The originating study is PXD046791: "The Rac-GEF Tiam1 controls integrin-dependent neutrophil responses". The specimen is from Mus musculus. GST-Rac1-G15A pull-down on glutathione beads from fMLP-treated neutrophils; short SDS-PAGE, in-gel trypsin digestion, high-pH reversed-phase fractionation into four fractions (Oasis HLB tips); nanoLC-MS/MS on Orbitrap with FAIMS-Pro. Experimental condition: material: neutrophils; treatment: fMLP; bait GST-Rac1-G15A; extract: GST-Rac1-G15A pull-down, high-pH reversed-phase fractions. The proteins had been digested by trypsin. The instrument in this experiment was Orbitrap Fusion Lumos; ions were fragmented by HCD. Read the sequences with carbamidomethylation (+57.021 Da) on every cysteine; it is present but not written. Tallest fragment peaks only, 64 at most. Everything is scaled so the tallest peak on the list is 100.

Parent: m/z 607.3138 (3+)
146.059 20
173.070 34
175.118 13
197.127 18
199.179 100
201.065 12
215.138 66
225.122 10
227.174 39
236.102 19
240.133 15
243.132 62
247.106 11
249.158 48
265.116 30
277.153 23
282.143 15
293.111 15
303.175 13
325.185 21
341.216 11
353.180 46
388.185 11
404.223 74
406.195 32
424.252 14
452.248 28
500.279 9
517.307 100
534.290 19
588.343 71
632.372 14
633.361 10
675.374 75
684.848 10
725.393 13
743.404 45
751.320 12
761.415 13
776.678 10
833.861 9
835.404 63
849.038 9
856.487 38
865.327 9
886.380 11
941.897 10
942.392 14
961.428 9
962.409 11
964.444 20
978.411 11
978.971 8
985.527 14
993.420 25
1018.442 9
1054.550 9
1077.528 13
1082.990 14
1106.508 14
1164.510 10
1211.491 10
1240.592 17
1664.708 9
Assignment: [Glu->pyro-Glu]-EIGAVKYLECSALTQR
Estimated probability: 70%
Peak identities:
175.12,y1
197.13,a2
215.14,internal-LT
225.12,b2
243.13,internal-LE
249.16,internal-YL-CO
277.15,internal-YL
282.14,b3
303.18,y2
325.19,a4
341.22,internal-IGAV
353.18,b4
388.19,internal-YLE-H2O
404.22,y3
406.20,internal-YLE
424.25,a5
452.25,b5
500.28,y4-NH3
517.31,y4
534.29,internal-KYLE
588.34,y5
675.37,y6
684.85,y11++
725.39,b7-H2O
743.40,b7
835.40,y7
856.49,b8
964.44,y8
985.53,b9
1077.53,y9
1240.59,y10